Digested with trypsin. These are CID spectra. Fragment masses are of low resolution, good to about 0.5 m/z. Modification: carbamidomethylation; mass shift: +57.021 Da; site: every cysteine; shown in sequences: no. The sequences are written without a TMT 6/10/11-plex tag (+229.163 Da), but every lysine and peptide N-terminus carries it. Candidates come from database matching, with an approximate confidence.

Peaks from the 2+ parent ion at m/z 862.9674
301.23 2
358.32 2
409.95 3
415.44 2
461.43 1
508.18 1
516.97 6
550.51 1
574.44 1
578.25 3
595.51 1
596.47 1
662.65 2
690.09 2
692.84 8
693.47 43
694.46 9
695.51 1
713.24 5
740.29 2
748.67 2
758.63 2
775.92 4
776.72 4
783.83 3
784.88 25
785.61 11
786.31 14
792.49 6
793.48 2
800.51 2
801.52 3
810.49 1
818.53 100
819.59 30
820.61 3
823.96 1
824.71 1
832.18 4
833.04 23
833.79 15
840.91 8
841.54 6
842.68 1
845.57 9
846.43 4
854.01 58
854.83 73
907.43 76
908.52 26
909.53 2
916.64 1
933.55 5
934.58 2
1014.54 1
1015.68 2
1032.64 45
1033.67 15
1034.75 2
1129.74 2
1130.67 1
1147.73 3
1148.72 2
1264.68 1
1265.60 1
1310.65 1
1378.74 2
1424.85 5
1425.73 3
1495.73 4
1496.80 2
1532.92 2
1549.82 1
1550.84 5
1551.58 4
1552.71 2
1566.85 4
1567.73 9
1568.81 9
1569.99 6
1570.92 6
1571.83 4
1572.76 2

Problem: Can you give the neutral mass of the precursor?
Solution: Neutral mass = 2 × (m/z − 1.00728) = 1723.920 Da.

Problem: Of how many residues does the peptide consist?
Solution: Peptide length = 12 residues.

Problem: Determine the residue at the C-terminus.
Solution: Residue: arginine (R).

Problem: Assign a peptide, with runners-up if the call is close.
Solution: AGGYDVDKNTAR
ID confidence: 99%

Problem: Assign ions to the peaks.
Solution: 818.53 = y5 | 933.55 = y6 | 1032.64 = y7 | 516.97 = y7²⁺ | 1147.73 = y8 | 1424.85 = y11 | 301.23 = b1 | 578.25 = b4 | 693.47 = b5 | 792.49 = b6 | 907.43 = b7 | 1264.68 = b8 | 1378.74 = b9 | 1550.84 = b11 | 775.92 = b11²⁺ | 801.52 = y5-NH3 | 854.01 = parent-H2O²⁺ | 854.83 = parent-NH3²⁺ | 694.46 = b5 M+1 | 793.48 = b6 M+1 | 819.59 = y5 M+1 | 908.52 = b7 M+1 | 934.58 = y6 M+1 | 1033.67 = y7 M+1 | 1148.72 = y8 M+1 | 1265.60 = b8 M+1 | 1425.73 = y11 M+1

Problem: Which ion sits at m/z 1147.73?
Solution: The signal at m/z 1147.73 is annotated y8: the last 8 residues (DVDKNTAR), charge 1+.